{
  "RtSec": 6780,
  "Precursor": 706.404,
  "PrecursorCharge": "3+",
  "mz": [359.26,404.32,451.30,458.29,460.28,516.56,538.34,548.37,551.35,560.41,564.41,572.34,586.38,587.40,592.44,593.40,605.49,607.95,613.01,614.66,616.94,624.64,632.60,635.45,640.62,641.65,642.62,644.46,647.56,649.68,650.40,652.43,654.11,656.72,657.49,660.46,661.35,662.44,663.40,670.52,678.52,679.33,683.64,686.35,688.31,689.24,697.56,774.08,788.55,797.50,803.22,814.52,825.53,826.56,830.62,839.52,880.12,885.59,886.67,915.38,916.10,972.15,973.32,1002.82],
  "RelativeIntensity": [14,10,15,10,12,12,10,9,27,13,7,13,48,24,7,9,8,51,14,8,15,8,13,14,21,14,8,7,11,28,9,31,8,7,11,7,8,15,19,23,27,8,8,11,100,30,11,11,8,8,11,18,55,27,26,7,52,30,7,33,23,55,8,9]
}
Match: [TMTpro]-VPMSEALSIAQDIVALR
Confidence: very likely, 90%
PTMs: a TMTpro tag on the N-terminus
Chemical formula: C87[13C]7H162N22[15N]2O28S
Monoisotopic mass: 2116.1887 Da
Matched intensity: 35%
Cleavages seen: 11 of 16
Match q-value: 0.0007
Organism: Homo sapiens
Observed mass: 2116.190 Da
Cleavage: one end was not made by the enzyme
Order not fixed by the main ion series: P2-E5, A6-S8
Ion assignments: 359.26 is y3, 404.32 is b1, 458.29 is y4, 560.41 is b8(2+), 607.95 is b9-18(2+), 616.94 is b9(2+), 635.45 is y12(2+), 652.43 is b10(2+), 686.35 is y6, 774.08 is b12(2+), 797.50 is y7-17, 814.52 is y7, 830.62 is b13(2+), 880.12 is b14(2+), 885.59 is y8, 886.67 is y8+i, 915.38 is b15(2+), 972.15 is b16(2+)

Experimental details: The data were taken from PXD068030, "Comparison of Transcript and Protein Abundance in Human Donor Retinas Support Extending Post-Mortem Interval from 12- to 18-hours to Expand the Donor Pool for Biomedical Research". The biological source of the sample is Homo sapiens. Proteins were digested with trypsin. Instrument = Orbitrap Eclipse; fragmentation = CID. Fragment tolerance: 0.5 m/z.